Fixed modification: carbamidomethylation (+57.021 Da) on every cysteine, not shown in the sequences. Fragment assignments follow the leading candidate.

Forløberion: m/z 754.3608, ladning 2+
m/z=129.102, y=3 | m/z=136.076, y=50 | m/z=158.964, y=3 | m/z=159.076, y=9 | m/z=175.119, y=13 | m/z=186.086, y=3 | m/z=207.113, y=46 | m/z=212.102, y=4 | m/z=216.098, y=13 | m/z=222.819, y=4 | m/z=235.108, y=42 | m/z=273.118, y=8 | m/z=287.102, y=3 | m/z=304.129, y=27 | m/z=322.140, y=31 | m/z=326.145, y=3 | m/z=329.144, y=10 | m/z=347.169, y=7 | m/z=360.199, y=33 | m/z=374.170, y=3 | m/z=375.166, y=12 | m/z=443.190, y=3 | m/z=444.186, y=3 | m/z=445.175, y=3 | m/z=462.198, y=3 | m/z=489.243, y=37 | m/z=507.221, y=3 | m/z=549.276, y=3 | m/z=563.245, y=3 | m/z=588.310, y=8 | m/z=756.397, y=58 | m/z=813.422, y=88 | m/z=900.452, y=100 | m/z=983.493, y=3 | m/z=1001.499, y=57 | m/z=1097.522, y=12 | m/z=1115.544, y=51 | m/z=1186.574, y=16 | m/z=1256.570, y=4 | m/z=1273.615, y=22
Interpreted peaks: {"y1 +R": 175.119, "y3 +GQ": 360.199, "y4 +E": 489.243, "y5 +V": 588.310, "y7 +PA": 756.397, "y8 +G": 813.422, "y9 +S": 900.452, "y10 +T": 1001.499, "y11 +N": 1115.544, "y12 +A": 1186.574, "y13 +S": 1273.615, "b2 +YA": 235.108, "b3 +S": 322.140, "b5 +AN": 507.221, "y10-H2O": 983.493, "b3-H2O": 304.129, "b4-H2O": 375.166, "a2": 207.113, "int(AS)": 159.076, "int(AN)": 186.086, "int(NT)": 216.098, "int(SAN)": 273.118, "imm Y": 136.076}
Best candidate: YASANTSGPAVEGQR (prob. 99%)
Precursor error: +0.5 ppm
Backbone bonds with an ion: 11 of 14
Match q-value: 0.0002
From protein: Multiprotein-bridging factor 1 (BJF96_g9298, A0A2J8BRL2)
Measured neutral mass: 1506.707 Da
Order not shown by the fragments: Y1-A2, P9-A10, G13-Q14

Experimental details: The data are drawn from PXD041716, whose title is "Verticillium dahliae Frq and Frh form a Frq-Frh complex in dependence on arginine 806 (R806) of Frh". The sample was prepared from Verticillium dahliae JR2. Sample details: strain: JR2; material: mycelium; medium: simulated xylem medium; time: 2 days; extract: GFP pull-down eluate. The peptides result from digestion with trypsin. The instrument used was Q Exactive HF. Multiply charged fragments may be listed at their singly charged m/z, since the data were charge-deconvoluted.